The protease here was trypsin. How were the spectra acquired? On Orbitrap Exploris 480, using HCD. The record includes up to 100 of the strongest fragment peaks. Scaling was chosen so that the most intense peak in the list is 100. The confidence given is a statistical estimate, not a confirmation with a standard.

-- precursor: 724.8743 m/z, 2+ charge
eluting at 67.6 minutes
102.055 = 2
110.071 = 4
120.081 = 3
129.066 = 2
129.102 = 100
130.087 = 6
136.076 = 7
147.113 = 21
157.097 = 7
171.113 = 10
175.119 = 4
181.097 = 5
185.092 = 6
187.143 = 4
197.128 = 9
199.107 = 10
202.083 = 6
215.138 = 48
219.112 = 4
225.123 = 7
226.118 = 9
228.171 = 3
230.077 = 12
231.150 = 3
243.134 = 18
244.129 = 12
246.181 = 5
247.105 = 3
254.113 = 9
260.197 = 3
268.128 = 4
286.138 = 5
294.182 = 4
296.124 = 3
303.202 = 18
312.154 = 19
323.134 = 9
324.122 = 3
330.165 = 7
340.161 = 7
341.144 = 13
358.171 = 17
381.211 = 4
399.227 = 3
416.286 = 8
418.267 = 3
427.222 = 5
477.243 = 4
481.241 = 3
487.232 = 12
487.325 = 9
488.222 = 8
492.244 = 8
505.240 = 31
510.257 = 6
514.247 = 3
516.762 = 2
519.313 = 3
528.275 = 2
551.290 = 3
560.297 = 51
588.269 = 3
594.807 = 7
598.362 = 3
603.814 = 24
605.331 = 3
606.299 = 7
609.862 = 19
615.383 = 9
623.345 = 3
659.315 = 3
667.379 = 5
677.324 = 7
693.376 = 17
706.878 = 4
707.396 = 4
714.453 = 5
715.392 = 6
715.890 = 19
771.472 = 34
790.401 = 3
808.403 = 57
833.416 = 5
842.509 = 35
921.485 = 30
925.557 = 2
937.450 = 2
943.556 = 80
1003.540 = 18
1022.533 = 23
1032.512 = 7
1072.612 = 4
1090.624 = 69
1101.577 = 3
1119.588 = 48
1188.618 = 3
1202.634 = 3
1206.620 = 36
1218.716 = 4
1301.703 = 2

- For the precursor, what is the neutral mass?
  In daltons, 1447.734, from (m/z − 1.00728) × 2.

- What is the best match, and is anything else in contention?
  #1 EISPTIDSSTGTIK	very strong

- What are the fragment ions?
  129.102: y_1-18, 808.403: y_8, 560.297: y_11^2, 1119.588: y_11, 215.138: a_2, 1206.620: y_12, 921.485: y_9, 603.814: y_12^2, 1022.533: y_10, 147.113: y_1, 312.154: b_3-18, 243.134: b_2, 693.376: y_7, 594.807: y_12-18^2, 225.123: b_2-18, 330.165: b_3, 510.257: b_5-18, 130.087: y_1-17, 286.138: internal SPT, 427.222: b_4, 268.128: internal SPT-18, 519.313: y_5, 514.247: internal PTIDS, 1101.577: y_11-18, 623.345: b_6-18, 551.290: y_11-18^2, 260.197: y_2, 418.267: y_4, 1188.618: y_12-18, 102.055: a_1, 1301.703: y_13-18
Likely co-fragmented peptide: NDKFTAGVQALGVK (2+), giving 230.077: b_2, 246.181: y_2, 303.202: y_3, 358.171: b_3, 416.286: y_4, 487.325: y_5, 505.240: b_4, 615.383: y_6, 677.324: b_6, 714.453: y_7, 771.472: y_8, 833.416: b_8, 842.509: y_9, 943.556: y_10, 1032.512: b_10, 1090.624: y_11, 1218.716: y_12